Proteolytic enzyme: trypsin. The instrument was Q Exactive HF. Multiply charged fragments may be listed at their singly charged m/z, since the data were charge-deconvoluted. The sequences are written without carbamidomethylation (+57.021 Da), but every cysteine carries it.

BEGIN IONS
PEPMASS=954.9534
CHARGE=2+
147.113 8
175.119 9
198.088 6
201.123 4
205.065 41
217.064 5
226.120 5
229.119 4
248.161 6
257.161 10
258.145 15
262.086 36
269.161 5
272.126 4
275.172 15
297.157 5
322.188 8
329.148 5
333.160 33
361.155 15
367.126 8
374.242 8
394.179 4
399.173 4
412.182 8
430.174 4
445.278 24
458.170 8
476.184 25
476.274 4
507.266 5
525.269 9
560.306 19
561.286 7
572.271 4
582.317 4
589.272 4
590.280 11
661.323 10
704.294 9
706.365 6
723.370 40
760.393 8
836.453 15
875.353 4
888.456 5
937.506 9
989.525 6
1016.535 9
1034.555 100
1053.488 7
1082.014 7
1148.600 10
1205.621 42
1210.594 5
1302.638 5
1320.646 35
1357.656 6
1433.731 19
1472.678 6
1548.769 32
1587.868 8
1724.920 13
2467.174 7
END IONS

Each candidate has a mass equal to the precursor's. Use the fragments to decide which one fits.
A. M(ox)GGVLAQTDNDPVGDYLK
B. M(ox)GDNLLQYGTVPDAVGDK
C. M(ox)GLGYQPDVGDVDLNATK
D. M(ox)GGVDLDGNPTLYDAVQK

Choice D, M(ox)GGVDLDGNPTLYDAVQK.

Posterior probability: 0.99
Identified fragments:
  147.113 y1
  198.088 b3-64
  201.123 internal-DL-28
  205.065 b2
  229.119 internal-DL
  257.161 y2-18
  258.145 y2-17
  262.086 b3
  272.126 internal-GVD
  275.172 y2
  297.157 b4-64
  329.148 internal-GGVD
  333.160 a4
  361.155 b4
  374.242 y3
  412.182 b5-64
  445.278 y4
  458.170 b5-18
  476.184 b5
  525.269 b6-64
  560.306 y5
  589.272 b6
  590.280 internal-PTLYD
  661.323 internal-PTLYDA
  704.294 b7
  723.370 y6
  836.453 y7
  875.353 b9
  937.506 y8
  1016.535 y9-18
  1034.555 y9
  1148.600 y10
  1205.621 y11
  1302.638 y12-18
  1320.646 y12
  1433.731 y13
  1548.769 y14